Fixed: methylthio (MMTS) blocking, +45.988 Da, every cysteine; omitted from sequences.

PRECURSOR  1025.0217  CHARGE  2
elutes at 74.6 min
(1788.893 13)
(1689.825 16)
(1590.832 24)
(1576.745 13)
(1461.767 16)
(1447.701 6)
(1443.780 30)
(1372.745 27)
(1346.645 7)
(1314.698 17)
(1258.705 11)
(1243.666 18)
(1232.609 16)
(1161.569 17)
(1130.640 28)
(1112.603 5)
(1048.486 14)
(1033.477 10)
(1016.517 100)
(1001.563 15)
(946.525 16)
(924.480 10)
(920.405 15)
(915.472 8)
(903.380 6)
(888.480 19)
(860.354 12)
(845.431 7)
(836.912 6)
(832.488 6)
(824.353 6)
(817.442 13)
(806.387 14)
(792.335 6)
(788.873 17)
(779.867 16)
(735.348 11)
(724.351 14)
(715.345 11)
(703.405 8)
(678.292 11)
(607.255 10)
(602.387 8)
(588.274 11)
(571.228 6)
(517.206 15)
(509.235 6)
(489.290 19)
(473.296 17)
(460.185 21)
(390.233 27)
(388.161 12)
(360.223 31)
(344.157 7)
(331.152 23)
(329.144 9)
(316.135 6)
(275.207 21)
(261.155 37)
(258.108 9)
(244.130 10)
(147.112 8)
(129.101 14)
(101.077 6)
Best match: KMAQEFANQLANTEIVNK (99%)
Mods: none; Elemental formula: C88H145N25O29S; Calculated monoisotopic mass: 2048.0361 Da; Precursor error: -3.5 ppm; Matched intensity: 57%; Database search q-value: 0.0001; Protein: Uncharacterized protein (PSON_ATCC_30995.1.T0880154, A0A8S1PVU4); Precursor neutral mass: 2048.029 Da; Cleavage: one end was not made by the enzyme
Ions assigned:
m/z 129.101: y1-H2O
m/z 147.112: y1
m/z 244.130: y2-NH3
m/z 258.108: QE internal
m/z 261.155: y2
m/z 329.144: AQE internal
m/z 360.223: y3
m/z 460.185: MAQE internal
m/z 588.274: b5
m/z 703.405: y6
m/z 715.345: b13-H2O²⁺
m/z 724.351: b13²⁺
m/z 735.348: b6
m/z 779.867: b14-H2O²⁺
m/z 788.873: b14²⁺
m/z 806.387: b7
m/z 817.442: y7
m/z 836.912: b15-NH3²⁺
m/z 888.480: y8
m/z 1001.563: y9
m/z 1016.517: p-NH3²⁺
m/z 1048.486: b9
m/z 1112.603: y10-NH3
m/z 1161.569: b10
m/z 1232.609: b11
m/z 1243.666: y11
m/z 1314.698: y12
m/z 1346.645: b12
m/z 1447.701: b13
m/z 1461.767: y13
m/z 1576.745: b14
m/z 1689.825: b15
m/z 1788.893: b16

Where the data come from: The proteins were cleaved with trypsin. MS instrument: LTQ Orbitrap Elite.